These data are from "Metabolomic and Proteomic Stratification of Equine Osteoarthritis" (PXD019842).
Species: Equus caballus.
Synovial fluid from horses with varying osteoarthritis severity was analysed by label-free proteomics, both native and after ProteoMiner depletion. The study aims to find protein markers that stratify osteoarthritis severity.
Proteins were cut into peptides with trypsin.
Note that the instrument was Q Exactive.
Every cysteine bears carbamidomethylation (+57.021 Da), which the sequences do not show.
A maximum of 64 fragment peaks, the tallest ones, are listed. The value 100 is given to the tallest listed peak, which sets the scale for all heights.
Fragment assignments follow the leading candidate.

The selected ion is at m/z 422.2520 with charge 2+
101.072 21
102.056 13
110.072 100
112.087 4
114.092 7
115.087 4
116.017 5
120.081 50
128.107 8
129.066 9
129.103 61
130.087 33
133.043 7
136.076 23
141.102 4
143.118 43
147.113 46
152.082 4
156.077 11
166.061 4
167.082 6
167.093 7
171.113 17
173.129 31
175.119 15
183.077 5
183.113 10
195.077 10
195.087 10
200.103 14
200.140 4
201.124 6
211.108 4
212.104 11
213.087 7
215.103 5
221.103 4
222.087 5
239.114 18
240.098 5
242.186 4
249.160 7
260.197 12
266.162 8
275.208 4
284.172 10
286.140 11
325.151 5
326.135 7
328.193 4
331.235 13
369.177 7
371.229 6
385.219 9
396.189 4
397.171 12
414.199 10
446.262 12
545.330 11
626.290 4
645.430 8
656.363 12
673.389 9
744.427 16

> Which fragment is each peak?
{"147.11": "y1", "260.20": "y2", "331.24": "y3", "446.26": "y4", "545.33": "y5", "673.39": "y6", "744.43": "y7", "171.11": "b2", "129.10": "y1-H2O", "130.09": "y1-NH3", "242.19": "y2-H2O", "656.36": "y6-NH3", "328.19": "y6-H2O^2+", "143.12": "a2", "286.14": "int. VDA", "414.20": "int. AQVD", "101.07": "Imm-Q"}

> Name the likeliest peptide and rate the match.
VAQVDALK
Conf.: firm
Alternatives: -